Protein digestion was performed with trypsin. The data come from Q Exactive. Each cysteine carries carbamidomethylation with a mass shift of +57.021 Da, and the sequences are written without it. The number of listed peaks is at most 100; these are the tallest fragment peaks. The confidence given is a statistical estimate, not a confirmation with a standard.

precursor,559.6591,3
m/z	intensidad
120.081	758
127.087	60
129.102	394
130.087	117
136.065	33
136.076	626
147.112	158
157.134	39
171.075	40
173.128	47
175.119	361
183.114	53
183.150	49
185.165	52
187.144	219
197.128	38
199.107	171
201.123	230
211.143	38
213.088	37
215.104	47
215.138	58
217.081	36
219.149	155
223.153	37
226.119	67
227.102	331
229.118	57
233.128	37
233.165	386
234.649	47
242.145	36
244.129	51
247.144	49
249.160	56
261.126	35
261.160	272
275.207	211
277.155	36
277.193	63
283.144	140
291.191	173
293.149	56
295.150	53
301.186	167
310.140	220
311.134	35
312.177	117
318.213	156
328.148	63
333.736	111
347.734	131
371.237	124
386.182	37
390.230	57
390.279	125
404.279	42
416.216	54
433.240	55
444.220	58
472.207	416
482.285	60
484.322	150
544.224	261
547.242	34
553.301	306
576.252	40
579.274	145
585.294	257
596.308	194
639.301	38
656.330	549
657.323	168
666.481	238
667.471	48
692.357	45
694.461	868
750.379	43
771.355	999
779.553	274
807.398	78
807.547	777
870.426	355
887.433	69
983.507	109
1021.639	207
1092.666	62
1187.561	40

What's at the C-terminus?
Arginine [R].

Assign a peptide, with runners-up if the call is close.
ITRLPLLVDAICHR
Probability correct: 99%

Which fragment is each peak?
175.119: y1 +R
312.177: y2 +H
472.207: y3 +C
585.294: y4 +I
293.149: y4^2
656.330: y5 +A
771.355: y6 +D
386.182: y6^2
870.426: y7 +V
983.507: y8 +L
215.138: b2 +IT
371.237: b3 +R
484.322: b4 +L
291.191: b5^2 +P
694.461: b6 +L
347.734: b6^2
807.547: b7 +L
404.279: b7^2
1021.639: b9 +VD
1092.666: b10 +A
295.150: y2-NH3
639.301: y5-NH3
197.128: b2-H2O
187.144: a2
779.553: a7
183.150: internal LP-CO
211.143: internal LP
215.104: internal VD

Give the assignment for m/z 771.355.
The ion observed at m/z 771.355 is y6. It represents the last 6 residues (DAICHR), charge 1+.

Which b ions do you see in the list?
b2, b3, b4, b5, b6, b7, b9 and b10.

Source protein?
Uncharacterized protein (DPMN_124367, A0A9D4GVG5), residues 294 to 307.

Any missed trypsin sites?
The number of missed sites is 1: after R3.